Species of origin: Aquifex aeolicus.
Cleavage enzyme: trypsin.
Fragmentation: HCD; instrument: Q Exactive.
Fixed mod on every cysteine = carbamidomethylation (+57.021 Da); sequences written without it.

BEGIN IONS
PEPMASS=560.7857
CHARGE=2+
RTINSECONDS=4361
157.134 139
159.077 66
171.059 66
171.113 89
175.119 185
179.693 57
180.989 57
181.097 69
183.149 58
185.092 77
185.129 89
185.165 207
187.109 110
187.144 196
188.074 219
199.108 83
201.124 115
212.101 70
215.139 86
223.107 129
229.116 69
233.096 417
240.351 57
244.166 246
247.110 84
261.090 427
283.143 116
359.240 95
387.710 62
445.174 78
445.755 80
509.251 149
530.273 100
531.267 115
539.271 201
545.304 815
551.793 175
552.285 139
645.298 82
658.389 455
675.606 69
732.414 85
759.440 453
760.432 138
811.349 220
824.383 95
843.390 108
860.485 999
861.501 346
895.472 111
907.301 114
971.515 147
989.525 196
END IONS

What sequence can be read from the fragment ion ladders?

For precursor m/z 560.7857 and charge 2+: neutral mass 1119.557 Da.

The y ladder begins at 19.018 (water plus a proton) and is read from the C-terminus:
y1 175.119: +156.101 = R
y3 359.240: +184.121 = possibly A + L/I (order not shown)
y? 545.304: +186.064 = possibly W, or A + D, or E + G (order not shown)
y? 658.389: +113.085 = L/I
y? 759.440: +101.051 = T
y? 860.485: +101.045 = T
y? 989.525: +129.040 = E
End of the y ladder to MH+: 131.04 = M

Result: METTL[186.064][184.121]R, incomplete where a mass is shown. Leu and Ile weigh the same, so both are written L.

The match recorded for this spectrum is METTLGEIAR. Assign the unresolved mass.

GE weighs 186.064, for the gap of 186.064.
IA weighs 184.121, for the gap of 184.121.
The peptide's calculated mass is 1119.559 Da.

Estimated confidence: 0.99
Ions assigned: int(IA-CO) at 157.134, int(LG) at 171.113, y1 at 175.119, int(IA) at 185.129, int(TL-CO) at 187.144, int(TL) at 215.139, a2 at 233.096, b2 at 261.090, y3 at 359.240, b4-H2O at 445.174, y5 at 545.304, y6 at 658.389, y7 at 759.440, y8 at 860.485, y9-H2O at 971.515, y9 at 989.525